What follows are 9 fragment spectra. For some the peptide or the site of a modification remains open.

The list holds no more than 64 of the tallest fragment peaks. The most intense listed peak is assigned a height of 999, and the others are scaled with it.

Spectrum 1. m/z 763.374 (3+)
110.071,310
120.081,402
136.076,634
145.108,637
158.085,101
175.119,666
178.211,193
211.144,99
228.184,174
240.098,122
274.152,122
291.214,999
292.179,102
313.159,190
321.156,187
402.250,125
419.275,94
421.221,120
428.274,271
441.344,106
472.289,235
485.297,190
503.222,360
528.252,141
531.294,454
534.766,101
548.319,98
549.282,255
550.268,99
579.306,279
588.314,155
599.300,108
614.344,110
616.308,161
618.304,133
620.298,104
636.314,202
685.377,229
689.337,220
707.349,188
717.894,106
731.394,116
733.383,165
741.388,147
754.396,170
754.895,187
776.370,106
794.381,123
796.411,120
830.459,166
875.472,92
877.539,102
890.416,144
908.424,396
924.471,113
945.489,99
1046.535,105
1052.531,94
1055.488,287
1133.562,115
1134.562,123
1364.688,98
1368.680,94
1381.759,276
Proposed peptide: (+144.10)-FEQSASNFYQQQAEGHK(+144.10) with an M+1 precursor, high, 99%
Explained intensity: 49%
Neutral mass: 2287.100 Da (M+1 peak)
Marked peaks: 291.214 = y(1), 145.108 = tag ion, 136.076 = Y immonium, 120.081 = F immonium, 908.424 = b(7), 110.071 = H immonium, 1055.488 = b(8), 428.274 = y(2), 549.282 = b(3), 685.377 = y(5), 689.337 = b(5)-H2O, 636.314 = b(4), 485.297 = y(3), 707.349 = b(5), 890.416 = b(7)-H2O, 618.304 = b(4)-H2O, 794.381 = b(6), 796.411 = y(6)-NH3, 421.221 = b(2), 924.471 = y(7)-NH3, 614.344 = y(4), 776.370 = b(6)-H2O, 292.179 = b(1), 1052.531 = y(8)-NH3

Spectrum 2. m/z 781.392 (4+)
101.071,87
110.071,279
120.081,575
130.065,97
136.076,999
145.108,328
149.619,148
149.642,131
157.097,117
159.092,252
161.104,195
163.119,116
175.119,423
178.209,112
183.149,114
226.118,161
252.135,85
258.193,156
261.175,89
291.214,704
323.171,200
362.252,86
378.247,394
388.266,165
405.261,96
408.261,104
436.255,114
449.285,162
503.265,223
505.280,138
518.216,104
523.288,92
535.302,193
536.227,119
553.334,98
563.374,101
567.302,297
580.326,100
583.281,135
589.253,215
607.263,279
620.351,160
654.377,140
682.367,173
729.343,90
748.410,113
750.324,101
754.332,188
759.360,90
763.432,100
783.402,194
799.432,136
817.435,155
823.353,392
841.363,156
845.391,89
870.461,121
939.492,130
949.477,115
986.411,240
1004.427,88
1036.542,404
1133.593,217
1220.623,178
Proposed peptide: (+144.10)-GC(+57.02)SSAFSYPPQISYLVSPPGVSIASYSR with an M+1 precursor, fairly high, 90%
Explained intensity: 53%
Neutral mass: 3121.539 Da (M+1 peak)
Marked peaks: 136.076 = Y immonium, 120.081 = F immonium, 175.119 = y(1), 1036.542 = y(10), 823.353 = b(7)-H2O, 145.108 = tag ion, 567.302 = y(11) 2+, 607.263 = b(5), 986.411 = b(8)-H2O, 1133.593 = y(11), 589.253 = b(5)-H2O, 323.171 = int PPQ, 783.402 = y(7), 754.332 = b(6), 1220.623 = y(12), 226.118 = int PQ, 841.363 = b(7), 583.281 = y(5), 939.492 = y(9), 536.227 = b(4), 157.097 = int GV, 436.255 = int PPQI, 518.216 = b(4)-H2O, 523.288 = int PPQIS, 1004.427 = b(8), 101.071 = Q immonium, 252.135 = int PPG

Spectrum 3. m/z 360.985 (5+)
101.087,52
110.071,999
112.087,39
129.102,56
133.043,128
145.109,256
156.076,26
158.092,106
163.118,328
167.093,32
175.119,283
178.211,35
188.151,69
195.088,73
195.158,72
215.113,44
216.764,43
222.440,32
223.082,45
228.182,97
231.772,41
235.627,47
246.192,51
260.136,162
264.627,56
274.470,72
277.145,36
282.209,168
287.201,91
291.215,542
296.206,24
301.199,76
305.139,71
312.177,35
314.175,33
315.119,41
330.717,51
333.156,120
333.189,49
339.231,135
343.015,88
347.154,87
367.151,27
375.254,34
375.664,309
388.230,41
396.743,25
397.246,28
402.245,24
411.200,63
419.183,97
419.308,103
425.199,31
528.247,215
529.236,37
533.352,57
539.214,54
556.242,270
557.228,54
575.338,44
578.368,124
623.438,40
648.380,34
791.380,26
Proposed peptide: (+144.10)-C(+57.02)NHHGVC(+57.02)N(+0.98)NK(+144.10)K(+144.10), medium, 80%; or (+144.10)-C(+57.02)NHHGVC(+57.02)NN(+0.98)K(+144.10)K(+144.10), very low, 10%
Neutral mass: 1799.889 Da
Marked peaks, taking the likeliest candidate: 110.071 = H immonium, 291.215 = y(1), 375.664 = b(5) 2+, 556.242 = b(3), 145.109 = tag ion, 528.247 = a(3), 282.209 = y(2) 2+, 339.231 = y(3) 2+, 133.043 = C(cam) immonium, 419.183 = b(2), 347.154 = b(4) 2+, 195.088 = int HG, 305.139 = b(1), 539.214 = b(3)-NH3, 330.717 = y(3)-NH3 2+, 231.772 = b(4) 3+, 388.230 = y(4)-NH3 2+, 277.145 = a(1), 167.093 = int HG-CO, 425.199 = b(6) 2+, 367.151 = b(5)-NH3 2+, 396.743 = y(4) 2+

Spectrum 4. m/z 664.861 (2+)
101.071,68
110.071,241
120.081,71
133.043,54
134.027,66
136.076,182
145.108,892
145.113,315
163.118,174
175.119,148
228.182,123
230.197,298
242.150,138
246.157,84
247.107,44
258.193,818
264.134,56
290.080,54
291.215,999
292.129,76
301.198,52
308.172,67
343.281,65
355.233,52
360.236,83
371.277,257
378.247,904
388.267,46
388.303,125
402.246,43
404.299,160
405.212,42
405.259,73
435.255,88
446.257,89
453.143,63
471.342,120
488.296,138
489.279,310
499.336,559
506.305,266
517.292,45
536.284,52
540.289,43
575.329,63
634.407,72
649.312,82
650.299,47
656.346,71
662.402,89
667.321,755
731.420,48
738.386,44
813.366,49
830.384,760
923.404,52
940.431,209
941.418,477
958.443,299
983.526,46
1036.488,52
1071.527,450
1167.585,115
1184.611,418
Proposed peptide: (+144.10)-LIQYC(+57.02)Q(+0.98)SK(+144.10), high, 99%
Explained intensity: 73%
Neutral mass: 1327.707 Da
Marked peaks: 291.215 = y(1), 378.247 = y(2), 145.108 = tag ion, 258.193 = b(1), 830.384 = y(5), 667.321 = y(4), 499.336 = b(3), 941.418 = y(6)-NH3, 1071.527 = y(7), 489.279 = y(3)-H2O, 958.443 = y(6), 230.197 = a(1), 371.277 = b(2), 940.431 = y(6)-H2O, 136.076 = Y immonium, 242.150 = int IQ, 471.342 = a(3), 662.402 = b(4), 360.236 = y(2)-H2O, 649.312 = y(4)-H2O, 292.129 = int QY, 634.407 = a(4), 656.346 = prec-NH3 2+, 101.071 = Q immonium, 343.281 = a(2), 453.143 = int YC(+57.02)Q(+0.98), 264.134 = int QY-CO, 290.080 = int C(+57.02)Q(+0.98), 133.043 = C(cam) immonium, 650.299 = y(4)-NH3, 405.212 = int IQY

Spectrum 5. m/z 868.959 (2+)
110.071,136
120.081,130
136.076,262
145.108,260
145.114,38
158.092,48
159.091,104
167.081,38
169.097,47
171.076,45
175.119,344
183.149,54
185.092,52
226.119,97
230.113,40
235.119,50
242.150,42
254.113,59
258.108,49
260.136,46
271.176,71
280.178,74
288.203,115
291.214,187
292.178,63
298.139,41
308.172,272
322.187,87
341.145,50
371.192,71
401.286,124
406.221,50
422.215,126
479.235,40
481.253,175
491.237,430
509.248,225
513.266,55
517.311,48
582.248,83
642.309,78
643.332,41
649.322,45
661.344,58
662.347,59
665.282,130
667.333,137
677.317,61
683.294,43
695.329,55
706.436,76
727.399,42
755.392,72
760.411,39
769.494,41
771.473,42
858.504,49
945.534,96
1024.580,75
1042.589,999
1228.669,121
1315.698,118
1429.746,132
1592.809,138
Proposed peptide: (+144.10)-YNSWPSSLQELLR, high, 99%
Explained intensity: 70%
Neutral mass: 1735.903 Da
Marked peaks: 1042.589 = y(9), 491.237 = b(3)-H2O, 175.119 = y(1), 308.172 = b(1), 136.076 = Y immonium, 145.108 = tag ion, 509.248 = b(3), 481.253 = a(3), 667.333 = a(4), 1429.746 = y(12), 422.215 = b(2), 401.286 = y(3), 1228.669 = y(10), 1315.698 = y(11), 288.203 = y(2), 159.091 = W immonium, 945.534 = y(8), 642.309 = int PSSLQE, 1024.580 = y(9)-H2O, 280.178 = a(1), 271.176 = y(2)-NH3, 371.192 = int LQE, 677.317 = b(4)-H2O, 695.329 = b(4), 513.266 = int PSSLQ, 185.092 = int PS, 858.504 = y(7), 258.108 = int QE, 158.092 = y(1)-NH3, 242.150 = int LQ, 771.473 = y(6), 230.113 = int QE-CO, 167.081 = int PS-H2O

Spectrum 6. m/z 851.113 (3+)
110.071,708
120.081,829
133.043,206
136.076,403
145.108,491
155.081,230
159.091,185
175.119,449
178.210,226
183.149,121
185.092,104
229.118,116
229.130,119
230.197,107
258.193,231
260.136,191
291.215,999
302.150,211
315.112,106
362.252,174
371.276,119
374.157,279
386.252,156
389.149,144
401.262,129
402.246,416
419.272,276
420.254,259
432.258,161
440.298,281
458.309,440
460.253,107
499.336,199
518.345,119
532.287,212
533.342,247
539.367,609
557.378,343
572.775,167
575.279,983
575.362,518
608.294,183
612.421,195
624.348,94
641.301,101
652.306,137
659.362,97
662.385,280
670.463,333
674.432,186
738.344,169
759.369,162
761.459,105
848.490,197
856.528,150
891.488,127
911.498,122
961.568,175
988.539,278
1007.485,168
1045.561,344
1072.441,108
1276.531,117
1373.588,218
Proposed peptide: (+144.10)-ILSVIGEC(+57.02)LDNFGPGC(+57.02)VGVQK(+144.10) with an M+1 precursor, fairly high, 90%
Explained intensity: 51%
Neutral mass: 2550.317 Da (M+1 peak)
Marked peaks: 291.215 = y(1), 120.081 = F immonium, 539.367 = b(4)-H2O, 575.362 = y(4), 145.108 = tag ion, 458.309 = b(3), 402.246 = y(2)-NH3, 1045.561 = y(9), 557.378 = b(4), 670.463 = b(5), 440.298 = b(3)-H2O, 988.539 = y(8), 419.272 = y(2), 258.193 = b(1), 155.081 = int GP, 302.150 = int FGP, 133.043 = C(cam) immonium, 674.432 = y(5), 856.528 = b(7), 389.149 = int C(+57.02)LD, 401.262 = y(2)-H2O, 891.488 = y(7), 371.276 = b(2), 518.345 = y(3), 229.118 = int LD, 230.197 = a(1), 315.112 = int PGC(+57.02)

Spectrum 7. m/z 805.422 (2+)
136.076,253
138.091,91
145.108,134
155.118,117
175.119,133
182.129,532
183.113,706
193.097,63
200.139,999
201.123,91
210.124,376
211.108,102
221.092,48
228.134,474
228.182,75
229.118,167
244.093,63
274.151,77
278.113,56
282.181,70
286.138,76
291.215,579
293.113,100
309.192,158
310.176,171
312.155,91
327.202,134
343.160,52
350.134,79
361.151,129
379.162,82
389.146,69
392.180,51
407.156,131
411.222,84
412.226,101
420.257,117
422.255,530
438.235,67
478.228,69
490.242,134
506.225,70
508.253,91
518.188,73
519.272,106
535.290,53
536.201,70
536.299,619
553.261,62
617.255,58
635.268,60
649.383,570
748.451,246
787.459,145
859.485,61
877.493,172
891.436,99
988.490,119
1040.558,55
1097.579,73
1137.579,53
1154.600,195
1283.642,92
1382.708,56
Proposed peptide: QVVEGGYEVLNMK(+144.10), high, 99%
Explained intensity: 68%
Neutral mass: 1608.829 Da
Marked peaks: 200.139 = a(2), 536.299 = y(3), 291.215 = y(1), 649.383 = y(4), 422.255 = y(2), 228.134 = b(2), 210.124 = b(2)-H2O, 136.076 = Y immonium, 748.451 = y(5), 1154.600 = y(9), 877.493 = y(6), 310.176 = b(3)-NH3, 229.118 = int VE, 309.192 = b(3)-H2O, 145.108 = tag ion, 327.202 = b(3), 407.156 = int EGGY, 519.272 = y(3)-NH3, 211.108 = b(2)-NH3, 293.113 = int YE, 1283.642 = y(10), 201.123 = int VE-CO, 350.134 = int GYE, 286.138 = int VEG, 1097.579 = y(8), 438.235 = b(4)-H2O, 244.093 = int EGG, 193.097 = int GY-CO, 553.261 = b(6)-NH3, 859.485 = y(6)-H2O, 1382.708 = y(11), 278.113 = int GGY, 1040.558 = y(7), 1137.579 = y(9)-NH3, 343.160 = int VEGG, 392.180 = int YEV, 221.092 = int GY

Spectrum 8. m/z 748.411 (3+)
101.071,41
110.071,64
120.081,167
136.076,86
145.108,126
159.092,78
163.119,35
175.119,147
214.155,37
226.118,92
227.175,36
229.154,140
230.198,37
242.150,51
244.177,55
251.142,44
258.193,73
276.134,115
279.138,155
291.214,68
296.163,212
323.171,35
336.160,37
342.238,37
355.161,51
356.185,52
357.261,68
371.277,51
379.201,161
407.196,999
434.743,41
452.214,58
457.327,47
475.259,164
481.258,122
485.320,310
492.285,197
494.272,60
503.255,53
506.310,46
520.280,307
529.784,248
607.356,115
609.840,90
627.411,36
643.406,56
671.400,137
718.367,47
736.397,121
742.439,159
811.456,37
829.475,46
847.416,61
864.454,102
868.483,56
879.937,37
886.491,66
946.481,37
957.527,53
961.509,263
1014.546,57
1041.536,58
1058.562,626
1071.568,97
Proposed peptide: (+144.10)-LLLFDYDK(+144.10)VELANMNR with an M+1 precursor, fairly high, 90%
Explained intensity: 13%
Neutral mass: 2242.211 Da (M+1 peak)
Marked peaks: 120.081 = F immonium, 175.119 = y(1), 145.108 = tag ion, 609.840 = y(9) 2+, 136.076 = Y immonium, 258.193 = b(1), 847.416 = y(7), 371.277 = b(2), 718.367 = y(6), 230.198 = a(1), 879.937 = y(13) 2+, 946.481 = y(8)

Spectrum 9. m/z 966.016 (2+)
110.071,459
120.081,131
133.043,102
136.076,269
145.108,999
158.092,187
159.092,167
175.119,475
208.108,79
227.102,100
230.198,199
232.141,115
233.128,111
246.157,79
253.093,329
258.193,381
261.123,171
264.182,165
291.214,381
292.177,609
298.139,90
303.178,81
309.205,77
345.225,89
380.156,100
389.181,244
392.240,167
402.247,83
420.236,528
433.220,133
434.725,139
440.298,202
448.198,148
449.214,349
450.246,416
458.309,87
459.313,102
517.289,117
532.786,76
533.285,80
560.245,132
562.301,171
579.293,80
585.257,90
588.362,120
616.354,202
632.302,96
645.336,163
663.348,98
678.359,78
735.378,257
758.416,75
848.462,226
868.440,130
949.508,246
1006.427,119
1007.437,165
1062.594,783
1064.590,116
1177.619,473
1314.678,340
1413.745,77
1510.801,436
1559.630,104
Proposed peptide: (+144.10)-FQPVHDLTIGVEFGAR with an M+1 precursor, high, 99%
Explained intensity: 67%
Neutral mass: 1930.017 Da (M+1 peak)
Marked peaks: 145.108 = tag ion, 1062.594 = y(10), 292.177 = b(1), 420.236 = b(2), 175.119 = y(1), 1177.619 = y(11), 110.071 = H immonium, 1510.801 = y(14), 450.246 = y(4), 449.214 = int PVHD, 1314.678 = y(12), 253.093 = int HD, 735.378 = y(7), 949.508 = y(9), 848.462 = y(8), 616.354 = b(4), 158.092 = y(1)-NH3, 562.301 = int PVHDL, 392.240 = a(2), 264.182 = a(1), 433.220 = y(4)-NH3, 120.081 = F immonium, 868.440 = b(6), 588.362 = a(4), 517.289 = b(3), 663.348 = int PVHDLT, 303.178 = y(3), 533.285 = b(8)-H2O 2+ 13C, 579.293 = y(5), 246.157 = y(2), 678.359 = y(6), 1413.745 = y(13), 532.786 = b(8)-H2O 2+

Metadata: The sample was obtained from Mus musculus. Recorded for this sample: material: sperm; itraq mix: Cmtm4 knockout and wild type. The enzyme used for digestion was trypsin. Acquired on Q Exactive.